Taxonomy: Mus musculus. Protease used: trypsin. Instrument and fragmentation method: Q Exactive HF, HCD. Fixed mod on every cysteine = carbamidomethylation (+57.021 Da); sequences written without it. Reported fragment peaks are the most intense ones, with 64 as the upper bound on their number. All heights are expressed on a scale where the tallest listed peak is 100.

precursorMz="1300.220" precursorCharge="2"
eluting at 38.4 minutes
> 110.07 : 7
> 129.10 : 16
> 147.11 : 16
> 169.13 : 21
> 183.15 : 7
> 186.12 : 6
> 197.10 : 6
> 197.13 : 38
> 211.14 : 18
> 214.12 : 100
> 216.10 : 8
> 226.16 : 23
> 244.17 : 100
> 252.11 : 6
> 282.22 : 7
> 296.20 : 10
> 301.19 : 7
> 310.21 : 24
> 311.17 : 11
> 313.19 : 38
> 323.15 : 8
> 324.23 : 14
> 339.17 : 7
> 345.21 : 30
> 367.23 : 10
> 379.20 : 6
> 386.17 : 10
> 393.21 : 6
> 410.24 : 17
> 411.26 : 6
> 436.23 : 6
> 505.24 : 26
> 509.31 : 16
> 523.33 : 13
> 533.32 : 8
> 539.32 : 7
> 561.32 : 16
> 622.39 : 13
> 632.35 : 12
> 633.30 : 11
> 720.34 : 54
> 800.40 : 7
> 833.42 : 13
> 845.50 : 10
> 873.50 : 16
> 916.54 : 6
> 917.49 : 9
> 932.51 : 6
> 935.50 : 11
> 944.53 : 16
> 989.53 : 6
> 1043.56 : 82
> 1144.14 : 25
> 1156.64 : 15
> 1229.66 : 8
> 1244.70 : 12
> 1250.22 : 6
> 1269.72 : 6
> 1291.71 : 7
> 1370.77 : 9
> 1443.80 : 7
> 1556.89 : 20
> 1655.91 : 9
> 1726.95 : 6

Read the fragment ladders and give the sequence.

The precursor has m/z 1300.220 and charge 2+, which gives a neutral mass of 2598.425 Da.

The y series goes from the C-terminus, and its starting value is water plus a proton (19.018):
y1 147.11: +128.09 = K
y2 244.17: +97.06 = P
y3 345.21: +101.04 = T
y4 505.24: +160.03 = C(+57.02)
y5 633.30: +128.06 = Q
y6 720.34: +87.04 = S
y7 833.42: +113.08 = L/I
y9 1043.56: +210.14 = a gap, perhaps L/I + P
y10 1156.64: +113.08 = L/I
y11 1269.72: +113.08 = L/I
y12 1370.77: +101.05 = T
y14 1655.91: +285.14 = a gap, perhaps E + R, or V + W
y15 1726.95: +71.04 = A
What is left from the last y ion to MH+: 872.48 = a gap that this step does not resolve

b series | from N-terminus | start H+ (1.007):
b2 214.12: +213.11 = a gap, perhaps G + R, or N + V
b3 313.19: +99.07 = V
b4 410.24: +97.05 = P
b5 509.31: +99.07 = V
b6 622.39: +113.08 = L/I
b 873.50: +251.11 = a gap, perhaps H + N
b 944.53: +71.03 = A
b 1229.66: +285.13 = a gap, perhaps E + R, or V + W
b 1443.80: +214.14 = a gap, perhaps L/I + T
b 1556.89: +113.09 = L/I

Combined: [gap 213.11]VPVL[gap 251.11]A[gap 285.13]TLL[gap 210.14]LSQCTPK. These steps give only the mass of each gap. Any L could be I.

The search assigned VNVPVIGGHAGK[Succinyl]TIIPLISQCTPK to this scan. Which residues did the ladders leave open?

VN accounts for the 213.11 gap (calc. 213.111).
GGH accounts for the 251.11 gap (calc. 251.102).
GK[Succinyl] accounts for the 285.13 gap (calc. 285.132).
PL accounts for the 210.14 gap (calc. 210.137).
The whole peptide comes to 2598.420 Da, against 2598.425 measured.

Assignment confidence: high
Assignments: 110.07: imm. H | 129.10: y1-H2O | 147.11: y1 | 169.13: internal VP-CO | 183.15: internal IP-CO | 186.12: a2 | 197.10: b2-NH3 | 197.13: internal VP | 211.14: internal IP | 214.12: b2 | 216.10: internal SQ | 226.16: y2-H2O | 244.17: y2 | 252.11: internal GGH | 296.20: internal VPV | 310.21: internal PVI | 311.17: internal NVP | 313.19: b3 | 323.15: internal GGHA | 324.23: internal IIP | 345.21: y3 | 367.23: internal PVIG | 410.24: b4 | 505.24: y4 | 509.31: b5 | 539.32: internal PLISQ | 561.32: internal PVIGGH | 622.39: b6 | 633.30: y5 | 720.34: y6 | 833.42: y7 | 845.50: a9 | 873.50: b9 | 916.54: a10 | 932.51: y16^2 | 944.53: b10 | 989.53: y18^2 | 1043.56: y9 | 1144.14: y21^2 | 1156.64: y10 | 1229.66: b12 | 1269.72: y11 | 1291.71: precursor-NH3^2 | 1370.77: y12 | 1443.80: b14 | 1556.89: b15 | 1655.91: y14 | 1726.95: y15